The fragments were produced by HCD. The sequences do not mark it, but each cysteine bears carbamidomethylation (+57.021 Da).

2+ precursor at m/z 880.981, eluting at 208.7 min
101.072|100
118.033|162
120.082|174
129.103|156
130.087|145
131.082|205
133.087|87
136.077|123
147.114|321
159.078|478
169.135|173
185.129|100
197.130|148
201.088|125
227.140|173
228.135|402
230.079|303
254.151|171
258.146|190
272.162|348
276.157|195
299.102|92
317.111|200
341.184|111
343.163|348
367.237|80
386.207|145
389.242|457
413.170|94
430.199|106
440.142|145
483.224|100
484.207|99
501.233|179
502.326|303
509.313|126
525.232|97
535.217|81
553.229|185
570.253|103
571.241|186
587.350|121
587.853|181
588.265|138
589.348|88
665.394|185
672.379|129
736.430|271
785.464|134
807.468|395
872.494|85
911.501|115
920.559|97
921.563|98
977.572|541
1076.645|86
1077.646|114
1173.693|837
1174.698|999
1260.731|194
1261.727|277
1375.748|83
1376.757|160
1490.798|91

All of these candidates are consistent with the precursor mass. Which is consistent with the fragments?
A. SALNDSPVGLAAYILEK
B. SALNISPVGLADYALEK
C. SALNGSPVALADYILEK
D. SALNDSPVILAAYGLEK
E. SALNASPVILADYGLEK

SALNDSPVGLAAYILEK, listed as A. Series b and y, matched ions: 19 for A, 7 for B, 9 for C, 14 for D and 7 for E.

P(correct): 99%
Fragment ions: y1 = 147.114; y2 = 276.157; y3 = 389.242; y4 = 502.326; y5 = 665.394; y6 = 736.430; y7 = 807.468; y8 = 920.559; y9 = 977.572; y10 = 1076.645; y11 = 1173.693; y11^2 = 587.350; y12 = 1260.731; y13 = 1375.748; b2 = 159.078; b3 = 272.162; b4 = 386.207; b5 = 501.233; b6 = 588.265; y1-18 = 129.103; y1-17 = 130.087; y2-18 = 258.146; b3-18 = 254.151; b5-18 = 483.224; b5-17 = 484.207; b6-18 = 570.253; b6-17 = 571.241; a2 = 131.082; int PV-28 = 169.135; int AL = 185.129; int PV = 197.130; int LN = 228.135; int ND = 230.079; int NDS-18 = 299.102; int NDS = 317.111; int SPVG = 341.184; int LND = 343.163; int PVGL = 367.237; int LNDS = 430.199; int PVGLAA = 509.313; imm Y = 136.077; y8 13C = 921.563; y10 13C = 1077.646; y11 13C = 1174.698; y12 13C = 1261.727